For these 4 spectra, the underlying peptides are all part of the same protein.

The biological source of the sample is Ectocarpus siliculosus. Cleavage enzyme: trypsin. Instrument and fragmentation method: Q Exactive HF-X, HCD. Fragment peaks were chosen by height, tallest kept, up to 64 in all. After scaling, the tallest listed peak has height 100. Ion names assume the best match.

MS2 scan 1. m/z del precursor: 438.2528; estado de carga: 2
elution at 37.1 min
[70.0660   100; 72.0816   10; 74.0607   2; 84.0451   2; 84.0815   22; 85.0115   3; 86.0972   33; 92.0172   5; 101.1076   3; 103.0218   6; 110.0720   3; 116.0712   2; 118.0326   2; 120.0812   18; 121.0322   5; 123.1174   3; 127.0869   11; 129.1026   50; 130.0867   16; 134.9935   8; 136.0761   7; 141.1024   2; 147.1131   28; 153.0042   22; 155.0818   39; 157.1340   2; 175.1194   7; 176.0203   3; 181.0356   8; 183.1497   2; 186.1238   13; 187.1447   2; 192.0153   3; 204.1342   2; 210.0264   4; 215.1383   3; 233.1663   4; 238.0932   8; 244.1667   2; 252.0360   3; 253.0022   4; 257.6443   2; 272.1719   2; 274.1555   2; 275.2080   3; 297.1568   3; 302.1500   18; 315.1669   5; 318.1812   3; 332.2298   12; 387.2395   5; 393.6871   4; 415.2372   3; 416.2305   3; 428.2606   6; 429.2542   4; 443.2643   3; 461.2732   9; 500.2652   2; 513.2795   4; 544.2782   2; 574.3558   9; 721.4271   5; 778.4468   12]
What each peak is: imm P 70.0660, imm E-H2O 84.0451, imm K-NH3 84.0815, imm L/I 86.0972, imm K 101.1076, imm F 120.0812, a2 127.0869, y1-H2O 129.1026, y1-NH3 130.0867, y1 147.1131, b2 155.0818, int(GK) 186.1238, a3 274.1555, y2 275.2080, int(EGK-H2O) 297.1568, b3 302.1500, int(EGK) 315.1669, int(GFI) 318.1812, y3 332.2298, a4 387.2395, b4 415.2372, y4-H2O 443.2643, y4 461.2732, b5 544.2782, y5 574.3558, y6 721.4271, y7 778.4468
Match: PGFIEGKK [confident, 99%]

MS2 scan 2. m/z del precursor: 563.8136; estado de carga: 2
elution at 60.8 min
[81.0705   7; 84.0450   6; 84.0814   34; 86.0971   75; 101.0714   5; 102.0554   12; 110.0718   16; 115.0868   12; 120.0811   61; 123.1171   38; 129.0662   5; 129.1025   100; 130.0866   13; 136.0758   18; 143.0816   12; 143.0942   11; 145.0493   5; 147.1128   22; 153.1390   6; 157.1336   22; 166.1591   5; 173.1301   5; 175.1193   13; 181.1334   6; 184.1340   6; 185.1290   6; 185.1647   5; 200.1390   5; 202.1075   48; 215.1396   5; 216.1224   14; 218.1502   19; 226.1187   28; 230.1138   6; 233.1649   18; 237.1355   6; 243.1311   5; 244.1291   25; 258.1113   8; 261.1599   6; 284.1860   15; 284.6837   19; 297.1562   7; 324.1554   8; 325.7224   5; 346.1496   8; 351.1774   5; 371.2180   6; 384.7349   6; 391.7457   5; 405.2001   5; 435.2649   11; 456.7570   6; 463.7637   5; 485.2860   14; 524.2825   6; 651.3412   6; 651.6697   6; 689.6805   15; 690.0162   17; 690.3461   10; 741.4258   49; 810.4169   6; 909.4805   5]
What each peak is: imm Q-NH3 84.0450, imm K-NH3 84.0814, imm Q 101.0714, a2 115.0868, y1-H2O 129.1025, y1-NH3 130.0866, b2 143.0816, y1 147.1128, y2-H2O 200.1390, y2 218.1502, a3 230.1138, b3 258.1113, b6-H2O++ 297.1562, y8++ 371.2180, y9++ 435.2649, y8 741.4258, b9 810.4169, b10 909.4805
Match: AADKPQAAGVAK [confident, 99%]

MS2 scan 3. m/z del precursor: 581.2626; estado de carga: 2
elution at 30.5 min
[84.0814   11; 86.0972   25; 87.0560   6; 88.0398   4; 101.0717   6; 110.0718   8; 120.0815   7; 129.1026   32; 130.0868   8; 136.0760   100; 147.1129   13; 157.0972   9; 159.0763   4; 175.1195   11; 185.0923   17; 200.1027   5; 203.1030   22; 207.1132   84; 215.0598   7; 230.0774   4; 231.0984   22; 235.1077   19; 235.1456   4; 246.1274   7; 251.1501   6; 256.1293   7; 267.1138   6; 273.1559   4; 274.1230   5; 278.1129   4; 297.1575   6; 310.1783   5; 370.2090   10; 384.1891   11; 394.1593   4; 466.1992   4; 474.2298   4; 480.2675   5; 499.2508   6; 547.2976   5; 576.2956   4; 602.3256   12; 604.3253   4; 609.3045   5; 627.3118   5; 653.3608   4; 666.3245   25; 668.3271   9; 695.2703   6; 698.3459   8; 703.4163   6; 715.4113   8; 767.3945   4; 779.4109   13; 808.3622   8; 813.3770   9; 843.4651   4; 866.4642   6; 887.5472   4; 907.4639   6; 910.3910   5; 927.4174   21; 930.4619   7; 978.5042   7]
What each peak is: imm L/I 86.0972, imm N 87.0560, imm D 88.0398, imm Q 101.0717, imm H 110.0718, imm Y 136.0760, int(AQ) 200.1027, a2 207.1132, int(ND) 230.0774, b2 235.1077, int(HL) 251.1501, int(YN) 278.1129, y3 370.2090, y4 499.2508, y5-H2O 609.3045, y5 627.3118, y6 698.3459, y7 813.3770, y8-NH3 910.3910, y8 927.4174
Match: AYNDAQEHLT [confident, 99%]

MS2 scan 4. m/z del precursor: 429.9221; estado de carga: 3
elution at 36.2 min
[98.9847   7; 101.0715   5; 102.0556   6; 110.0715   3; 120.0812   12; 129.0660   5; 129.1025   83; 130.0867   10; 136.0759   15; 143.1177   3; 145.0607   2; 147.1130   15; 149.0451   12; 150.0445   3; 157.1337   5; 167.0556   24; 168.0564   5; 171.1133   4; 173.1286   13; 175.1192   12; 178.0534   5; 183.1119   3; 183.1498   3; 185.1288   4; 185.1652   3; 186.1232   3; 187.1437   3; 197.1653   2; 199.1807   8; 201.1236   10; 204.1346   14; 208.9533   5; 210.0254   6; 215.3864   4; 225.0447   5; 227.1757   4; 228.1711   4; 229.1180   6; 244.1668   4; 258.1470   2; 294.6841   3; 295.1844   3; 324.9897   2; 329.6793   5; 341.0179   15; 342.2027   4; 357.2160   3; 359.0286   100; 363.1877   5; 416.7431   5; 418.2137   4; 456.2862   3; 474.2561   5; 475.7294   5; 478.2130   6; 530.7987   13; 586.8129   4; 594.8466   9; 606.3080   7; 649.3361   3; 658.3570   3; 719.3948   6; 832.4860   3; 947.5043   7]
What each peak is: y1-H2O 129.1025, y1-NH3 130.0867, y1 147.1130, b2 228.1711, y2-H2O 258.1470, y3 363.1877, y7++ 416.7431, b4 456.2862, y8++ 474.2561, y4 478.2130, y9++ 530.7987, y10++ 594.8466, y5 606.3080, y6 719.3948, y7 832.4860, y8 947.5043
Match: VKIDILKDSQ(deam)K [confident, 98%]

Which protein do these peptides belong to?
Extrinsic protein in photosystem II (Esi_0099_0089, D8LUC2).

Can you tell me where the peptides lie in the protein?
VKIDILKDSQK (117-127), PGFIEGKK (133-140), AADKPQAAGVAK (163-174), AYNDAQEHLT (198-207).

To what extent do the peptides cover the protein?
Residues covered: 41; residues in the protein: 213; coverage: 19%.